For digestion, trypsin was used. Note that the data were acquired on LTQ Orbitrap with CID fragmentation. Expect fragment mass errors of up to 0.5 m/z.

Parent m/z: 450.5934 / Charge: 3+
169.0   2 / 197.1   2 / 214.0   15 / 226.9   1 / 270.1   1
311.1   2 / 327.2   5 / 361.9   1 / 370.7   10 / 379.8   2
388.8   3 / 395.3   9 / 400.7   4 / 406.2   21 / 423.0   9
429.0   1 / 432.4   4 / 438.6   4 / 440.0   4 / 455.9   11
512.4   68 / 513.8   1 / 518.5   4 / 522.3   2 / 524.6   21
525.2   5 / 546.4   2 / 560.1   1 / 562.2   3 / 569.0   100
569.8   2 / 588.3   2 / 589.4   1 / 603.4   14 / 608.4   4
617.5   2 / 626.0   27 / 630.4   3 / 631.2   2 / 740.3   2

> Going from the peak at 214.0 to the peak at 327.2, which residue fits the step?
A difference of 113.2 is observed; it matches leucine or isoleucine (L/I), residue mass 113.1.

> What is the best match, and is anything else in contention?
VNLLVAHGGSNIR (prob. 0.99)

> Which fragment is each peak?
197.1 -> b2-NH3; 214.0 -> b2; 327.2 -> b3; 370.7 -> y7^2+; 406.2 -> y8^2+; 455.9 -> y9^2+; 512.4 -> y10^2+; 569.0 -> y11^2+; 588.3 -> b12^2+; 603.4 -> y6; 626.0 -> y12^2+

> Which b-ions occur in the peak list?
b2, b3 and b12.